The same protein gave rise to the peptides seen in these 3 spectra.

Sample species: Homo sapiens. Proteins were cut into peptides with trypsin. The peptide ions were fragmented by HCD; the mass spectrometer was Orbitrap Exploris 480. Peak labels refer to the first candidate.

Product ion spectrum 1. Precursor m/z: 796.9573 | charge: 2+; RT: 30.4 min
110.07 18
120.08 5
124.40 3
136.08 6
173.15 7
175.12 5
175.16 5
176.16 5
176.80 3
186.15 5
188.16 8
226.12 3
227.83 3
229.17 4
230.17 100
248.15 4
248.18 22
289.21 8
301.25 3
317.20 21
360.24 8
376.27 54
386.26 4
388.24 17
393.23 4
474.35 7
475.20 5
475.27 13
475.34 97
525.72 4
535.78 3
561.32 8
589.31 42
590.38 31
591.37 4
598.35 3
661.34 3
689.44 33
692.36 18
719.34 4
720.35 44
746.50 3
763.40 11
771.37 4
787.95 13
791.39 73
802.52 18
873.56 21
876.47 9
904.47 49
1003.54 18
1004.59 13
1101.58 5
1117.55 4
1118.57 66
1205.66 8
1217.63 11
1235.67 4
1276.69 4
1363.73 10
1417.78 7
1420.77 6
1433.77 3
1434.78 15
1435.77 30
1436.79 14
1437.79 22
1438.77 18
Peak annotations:
cleaved tag: 230.17
y2: 475.34
b6: 791.39
b9: 1118.57
y1: 376.27
b7: 904.47
b5: 720.35
b4: 589.31
y4: 689.44
y3: 590.38
b1: 317.20
y6: 873.56
a5: 692.36
b8: 1003.54
y5: 802.52
b2: 388.24
b3: 475.27
p-H2O^2+: 787.95
a6: 763.40
b10: 1217.63
y9: 1205.66
a2: 360.24
a4: 561.32
a1: 289.21
Ranked matches:
  [+229.1629]-SASNMAIVDVK[+229.1629] (near certain)

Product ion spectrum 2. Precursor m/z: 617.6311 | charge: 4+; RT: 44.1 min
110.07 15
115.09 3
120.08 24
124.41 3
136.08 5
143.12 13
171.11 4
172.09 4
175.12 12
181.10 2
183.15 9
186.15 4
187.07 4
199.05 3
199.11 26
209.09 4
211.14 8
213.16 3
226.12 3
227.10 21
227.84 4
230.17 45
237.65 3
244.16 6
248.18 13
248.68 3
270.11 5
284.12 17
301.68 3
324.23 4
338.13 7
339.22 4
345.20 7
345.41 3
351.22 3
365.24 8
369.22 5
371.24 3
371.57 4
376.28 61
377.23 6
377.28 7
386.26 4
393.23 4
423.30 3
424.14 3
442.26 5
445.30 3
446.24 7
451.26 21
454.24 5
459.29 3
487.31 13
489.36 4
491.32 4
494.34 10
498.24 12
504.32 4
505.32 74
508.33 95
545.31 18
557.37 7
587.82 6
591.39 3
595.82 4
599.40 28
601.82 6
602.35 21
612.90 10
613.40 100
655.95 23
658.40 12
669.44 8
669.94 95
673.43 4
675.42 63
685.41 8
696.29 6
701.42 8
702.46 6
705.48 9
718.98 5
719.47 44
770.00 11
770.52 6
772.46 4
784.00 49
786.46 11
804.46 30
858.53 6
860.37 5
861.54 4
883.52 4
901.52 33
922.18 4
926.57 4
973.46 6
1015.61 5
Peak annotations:
b7^2+: 613.40
b5^2+: 508.33
b8^2+: 669.94
y2: 505.32
y4: 675.42
y1: 376.28
b10^2+: 784.00
cleaved tag: 230.17
b9^2+: 719.47
y6: 901.52
y5: 804.46
internal EP-CO: 199.11
internal EP: 227.10
y6^2+: 451.26
b3: 545.31
internal PEG: 284.12
internal GL-CO: 143.12
y2-H2O: 487.31
b4: 658.40
y5-H2O: 786.46
internal PL-CO: 183.15
internal PL: 211.14
b1: 345.20
b2: 446.24
y2-H2O^2+: 244.16
y6-H2O^2+: 442.26
internal GL: 171.11
internal EG: 187.07
internal EP-H2O: 209.09
internal VI: 213.16
Ranked matches:
  [+229.1629]-DTVIK[+229.1629]PLLVEPEGLEK[+229.1629] (near certain)

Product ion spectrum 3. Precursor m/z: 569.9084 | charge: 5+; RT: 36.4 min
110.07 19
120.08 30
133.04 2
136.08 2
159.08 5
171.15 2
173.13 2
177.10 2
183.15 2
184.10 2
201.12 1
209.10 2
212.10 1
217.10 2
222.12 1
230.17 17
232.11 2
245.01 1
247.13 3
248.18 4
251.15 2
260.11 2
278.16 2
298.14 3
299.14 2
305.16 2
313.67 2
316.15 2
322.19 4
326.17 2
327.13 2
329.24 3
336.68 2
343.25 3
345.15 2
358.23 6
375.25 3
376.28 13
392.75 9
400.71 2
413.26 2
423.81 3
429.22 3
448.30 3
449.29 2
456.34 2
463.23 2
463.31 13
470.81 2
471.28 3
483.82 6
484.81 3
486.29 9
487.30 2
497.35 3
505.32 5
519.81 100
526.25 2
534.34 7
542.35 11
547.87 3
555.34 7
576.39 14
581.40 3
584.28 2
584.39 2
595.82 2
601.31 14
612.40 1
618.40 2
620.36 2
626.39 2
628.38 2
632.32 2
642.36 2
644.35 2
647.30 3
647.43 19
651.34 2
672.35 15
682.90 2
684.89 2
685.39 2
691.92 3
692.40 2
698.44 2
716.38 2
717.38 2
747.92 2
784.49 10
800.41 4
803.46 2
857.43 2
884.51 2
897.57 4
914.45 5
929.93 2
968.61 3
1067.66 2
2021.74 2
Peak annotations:
imm(F): 120.08
imm(H): 110.07
y4: 647.43
cleaved tag: 230.17
y3: 576.39
y2: 463.31
y1: 376.28
y5: 784.49
b2: 486.29
y5^2+: 392.75
y8^2+: 534.34
b1: 358.23
y6: 897.57
internal ALH: 322.19
y7: 968.61
y7^2+: 484.81
y11^2+: 691.92
internal DTV-H2O: 298.14
y8: 1067.66
y11-H2O^2+: 682.90
y15-H2O^2+: 884.51
internal DTV: 316.15
y6^2+: 449.29
Ranked matches:
  [+229.1629]-QQNAQGGFSSTQDTVVALHALSK[+229.1629] (near certain)

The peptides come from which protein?
Alpha-2-macroglobulin (A2M, P01023).

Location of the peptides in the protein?
DTVIKPLLVEPEGLEK (897-912), QQNAQGGFSSTQDTVVALHALSK (1241-1263), SASNMAIVDVK (1374-1384).

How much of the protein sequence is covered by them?
50 of 1474 residues covered (3%).